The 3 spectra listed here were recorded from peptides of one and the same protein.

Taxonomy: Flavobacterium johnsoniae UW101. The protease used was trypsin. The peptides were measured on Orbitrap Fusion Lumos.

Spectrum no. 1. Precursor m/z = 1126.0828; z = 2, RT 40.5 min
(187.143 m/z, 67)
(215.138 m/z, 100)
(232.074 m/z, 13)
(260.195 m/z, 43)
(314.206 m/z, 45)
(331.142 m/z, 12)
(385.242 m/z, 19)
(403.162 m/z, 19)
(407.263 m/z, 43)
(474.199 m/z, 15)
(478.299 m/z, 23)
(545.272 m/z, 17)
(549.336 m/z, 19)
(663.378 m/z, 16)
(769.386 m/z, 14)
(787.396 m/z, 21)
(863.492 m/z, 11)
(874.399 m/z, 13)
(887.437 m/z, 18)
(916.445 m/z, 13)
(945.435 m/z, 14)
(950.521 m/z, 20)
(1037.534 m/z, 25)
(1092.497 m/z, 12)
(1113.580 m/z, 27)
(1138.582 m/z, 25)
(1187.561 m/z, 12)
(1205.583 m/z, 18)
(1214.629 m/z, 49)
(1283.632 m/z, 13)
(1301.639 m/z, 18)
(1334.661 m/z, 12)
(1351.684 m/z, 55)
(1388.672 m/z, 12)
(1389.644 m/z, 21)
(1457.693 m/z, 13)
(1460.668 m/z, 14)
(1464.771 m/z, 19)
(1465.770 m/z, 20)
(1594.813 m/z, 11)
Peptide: TLVAC[Carbamidomethyl]LELHTYSSLNAAFLK 0.99
Peak labels:
215.138: b2
187.143: a2
1351.684: y12
1214.629: y11
314.206: b3
407.263: y3
260.195: y2
1113.580: y10
1138.582: b10
1037.534: b9
478.299: y4
787.396: b7
950.521: y9
1465.770: y13 M+1
1464.771: y13
385.242: b4
549.336: y5
403.162: internal-C[Carbamidomethyl]LE
1301.639: b11
887.437: b16^2+
545.272: b5
663.378: y6
474.199: internal-AC[Carbamidomethyl]LE
769.386: b7-18
1457.693: b13-18
1283.632: b11-18
232.074: internal-AC[Carbamidomethyl]
1388.672: b12
331.142: internal-VAC[Carbamidomethyl]
1334.661: y12-17
863.492: y8

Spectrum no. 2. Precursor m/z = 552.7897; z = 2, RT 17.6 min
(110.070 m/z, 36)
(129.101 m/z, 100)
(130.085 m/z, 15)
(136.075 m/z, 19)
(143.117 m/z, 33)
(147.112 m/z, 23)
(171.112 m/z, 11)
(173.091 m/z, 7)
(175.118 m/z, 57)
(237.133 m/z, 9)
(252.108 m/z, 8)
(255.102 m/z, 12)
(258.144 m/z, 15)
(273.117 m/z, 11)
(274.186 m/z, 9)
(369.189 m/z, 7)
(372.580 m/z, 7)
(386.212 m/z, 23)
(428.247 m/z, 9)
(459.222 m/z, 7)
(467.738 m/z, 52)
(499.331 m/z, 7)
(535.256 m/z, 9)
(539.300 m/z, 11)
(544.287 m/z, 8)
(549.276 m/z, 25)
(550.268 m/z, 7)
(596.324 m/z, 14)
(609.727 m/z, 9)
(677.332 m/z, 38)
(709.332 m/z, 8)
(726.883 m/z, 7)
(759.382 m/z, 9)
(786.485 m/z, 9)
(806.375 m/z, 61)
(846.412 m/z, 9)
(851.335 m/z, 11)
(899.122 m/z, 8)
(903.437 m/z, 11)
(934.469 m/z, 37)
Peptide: AVKEQYPNR 0.99
Peak labels:
806.375: y6
175.118: y1
467.738: y7^2+
677.332: y5
934.469: y7
143.117: a2
549.276: y4
386.212: y3
136.075: imm(Y)
258.144: internal-KE
171.112: b2
428.247: b4
459.222: y7-17^2+
369.189: y3-17

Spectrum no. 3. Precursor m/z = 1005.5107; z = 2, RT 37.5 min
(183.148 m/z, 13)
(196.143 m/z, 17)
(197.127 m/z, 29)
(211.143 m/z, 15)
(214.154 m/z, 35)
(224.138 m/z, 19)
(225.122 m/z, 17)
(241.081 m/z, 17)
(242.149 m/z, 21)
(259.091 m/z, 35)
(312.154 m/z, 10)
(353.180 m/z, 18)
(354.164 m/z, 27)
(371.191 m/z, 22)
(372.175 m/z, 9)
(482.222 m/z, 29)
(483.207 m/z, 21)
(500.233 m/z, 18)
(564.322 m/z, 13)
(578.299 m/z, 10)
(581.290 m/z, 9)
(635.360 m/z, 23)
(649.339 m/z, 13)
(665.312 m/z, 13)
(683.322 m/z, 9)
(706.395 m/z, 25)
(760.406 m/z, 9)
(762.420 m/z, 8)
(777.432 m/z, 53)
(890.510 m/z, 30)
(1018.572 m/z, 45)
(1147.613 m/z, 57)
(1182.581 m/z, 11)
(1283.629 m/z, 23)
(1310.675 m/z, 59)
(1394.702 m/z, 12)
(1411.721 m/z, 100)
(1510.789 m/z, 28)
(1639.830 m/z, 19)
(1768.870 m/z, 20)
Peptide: QLEEVTYEQIAAAFNRK 0.99
Peak labels:
1411.721: y12
1310.675: y11
1147.613: y10
777.432: y7
1018.572: y9
214.154: a2
259.091: internal-EE
890.510: y8
482.222: b4-18
1510.789: y13
354.164: b3-17
706.395: y6
635.360: y5
371.191: b3
483.207: b4-17
242.149: b2
1768.870: y15
1639.830: y14
224.138: b2-18
353.180: b3-18
500.233: b4
225.122: b2-17
241.081: internal-EE-18
564.322: y4
1394.702: y12-17
760.406: y7-17
372.175: internal-LEE
683.322: b6-17
581.290: b5-18

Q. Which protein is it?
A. Cytoplasmic peptidoglycan synthetase domain protein (Fjoh_0414, A5FMW6).

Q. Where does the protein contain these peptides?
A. AVKEQYPNR (336-344), TLVACLELHTYSSLNAAFLK (345-364), QLEEVTYEQIAAAFNRK (389-405).

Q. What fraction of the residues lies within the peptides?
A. They cover 46 of 451 residues (10%).